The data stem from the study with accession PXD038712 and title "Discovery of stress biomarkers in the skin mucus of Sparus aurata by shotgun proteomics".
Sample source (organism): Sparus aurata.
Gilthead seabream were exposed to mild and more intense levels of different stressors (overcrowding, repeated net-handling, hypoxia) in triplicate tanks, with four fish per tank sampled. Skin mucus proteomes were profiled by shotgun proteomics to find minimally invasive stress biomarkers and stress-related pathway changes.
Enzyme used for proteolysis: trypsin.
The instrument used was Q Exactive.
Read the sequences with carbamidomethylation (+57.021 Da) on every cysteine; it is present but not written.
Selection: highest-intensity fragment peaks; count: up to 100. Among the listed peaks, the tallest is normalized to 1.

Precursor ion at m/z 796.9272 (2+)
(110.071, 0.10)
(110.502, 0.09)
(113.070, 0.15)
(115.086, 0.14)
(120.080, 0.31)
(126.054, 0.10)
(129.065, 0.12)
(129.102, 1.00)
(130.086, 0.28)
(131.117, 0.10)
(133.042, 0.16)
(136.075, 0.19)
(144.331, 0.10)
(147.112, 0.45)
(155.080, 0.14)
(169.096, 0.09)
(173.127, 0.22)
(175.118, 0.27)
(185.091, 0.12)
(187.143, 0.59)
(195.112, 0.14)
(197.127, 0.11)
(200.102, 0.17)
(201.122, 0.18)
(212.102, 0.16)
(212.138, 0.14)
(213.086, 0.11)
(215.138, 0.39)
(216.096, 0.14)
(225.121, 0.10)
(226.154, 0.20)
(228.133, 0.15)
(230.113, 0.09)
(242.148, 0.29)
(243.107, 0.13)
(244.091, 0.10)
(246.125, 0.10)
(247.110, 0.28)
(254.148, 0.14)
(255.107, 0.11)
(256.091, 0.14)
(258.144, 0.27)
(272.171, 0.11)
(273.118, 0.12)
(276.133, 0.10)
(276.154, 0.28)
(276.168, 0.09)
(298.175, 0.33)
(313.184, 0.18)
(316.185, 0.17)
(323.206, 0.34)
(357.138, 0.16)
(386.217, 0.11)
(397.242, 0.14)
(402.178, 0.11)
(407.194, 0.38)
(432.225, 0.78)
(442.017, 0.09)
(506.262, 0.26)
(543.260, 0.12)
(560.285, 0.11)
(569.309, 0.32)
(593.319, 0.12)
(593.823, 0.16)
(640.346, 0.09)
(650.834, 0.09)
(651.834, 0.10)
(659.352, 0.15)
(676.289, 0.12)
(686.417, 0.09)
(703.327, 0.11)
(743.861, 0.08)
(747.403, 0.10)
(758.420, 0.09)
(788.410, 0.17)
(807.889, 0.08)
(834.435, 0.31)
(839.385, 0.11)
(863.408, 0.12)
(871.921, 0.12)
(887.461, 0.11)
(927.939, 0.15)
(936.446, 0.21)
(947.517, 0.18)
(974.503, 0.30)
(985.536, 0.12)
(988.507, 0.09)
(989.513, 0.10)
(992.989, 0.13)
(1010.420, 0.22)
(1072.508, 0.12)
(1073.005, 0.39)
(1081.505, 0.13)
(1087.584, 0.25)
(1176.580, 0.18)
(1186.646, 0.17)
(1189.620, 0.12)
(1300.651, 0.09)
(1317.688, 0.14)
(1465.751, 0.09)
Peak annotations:
- y1-18, 129.102
- y1, 147.112
- y3, 407.194
- y8, 834.435
- imm F, 120.080
- b9, 974.503
- internal GAI, 242.148
- y1-17, 130.086
- y2, 276.154
- y2-18, 258.144
- y4, 506.262
- b10, 1087.584
- y9, 947.517
- b11, 1186.646
- parent-17(2+), 788.410
- b12(2+), 659.352
- b12, 1317.688
- internal SGA, 216.096
- y11, 1189.620
- b3-18, 386.217
- y7, 747.403
- b12-17(2+), 650.834
- b2, 276.168
Sequences that fit:
- KFQNQLSGAIVMEK, probability 0.99
Theoretical neutral mass: 1591.8392 Da; Share of listed intensity explained: 32%; Bonds covered: 10 of 13; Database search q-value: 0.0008; Neutral mass: 1591.840 Da